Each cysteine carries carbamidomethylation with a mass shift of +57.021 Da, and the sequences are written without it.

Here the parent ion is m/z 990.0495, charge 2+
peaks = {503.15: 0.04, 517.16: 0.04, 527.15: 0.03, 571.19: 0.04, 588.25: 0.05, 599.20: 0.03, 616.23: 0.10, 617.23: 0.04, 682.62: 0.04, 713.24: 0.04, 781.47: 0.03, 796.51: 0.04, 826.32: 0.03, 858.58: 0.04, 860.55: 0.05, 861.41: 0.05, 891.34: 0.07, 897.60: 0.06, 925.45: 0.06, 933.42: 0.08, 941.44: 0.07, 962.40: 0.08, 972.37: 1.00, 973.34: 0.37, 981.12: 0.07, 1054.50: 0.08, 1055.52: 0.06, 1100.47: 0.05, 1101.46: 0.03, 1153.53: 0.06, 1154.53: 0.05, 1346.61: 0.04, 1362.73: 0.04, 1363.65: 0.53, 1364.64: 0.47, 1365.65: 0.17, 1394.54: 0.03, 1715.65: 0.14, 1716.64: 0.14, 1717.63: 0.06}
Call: VCENIPIVLCGNK(+4)VDIK(+4)
Confidence: very strong
Molecular formula: C85H139[2H]8N23O26S2
Calculated monoisotopic mass: 1978.0831 Da
Error: +0.7 ppm
Bonds covered: 9 of 16
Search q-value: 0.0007
Protein's organism: Homo sapiens
Annotation:
ion	m/z
b4	503.15
a5	588.25
b5-NH3	599.20
b5	616.23
b5 isotope	617.23
y12++	682.62
b6	713.24
y7	781.47
b7	826.32
y15++	860.55
b8	925.45
y8	941.44
parent-H2O++	981.12
y9	1054.50
y9 isotope	1055.52
y10	1153.53
y10 isotope	1154.53
y12-NH3	1346.61
y12	1363.65
y12 isotope	1364.64
b15	1715.65
b15 isotope	1716.64

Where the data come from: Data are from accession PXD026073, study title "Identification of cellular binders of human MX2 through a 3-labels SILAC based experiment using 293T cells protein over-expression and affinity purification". The origin of the sample is Homo sapiens. Sample details: strain: 293T; material: cell lysate; extract: streptavidin affinity purification. The proteins were cleaved with trypsin. Mass spectrometer: LTQ Orbitrap Velos. MS2 resolution: low (0.5 m/z tolerance).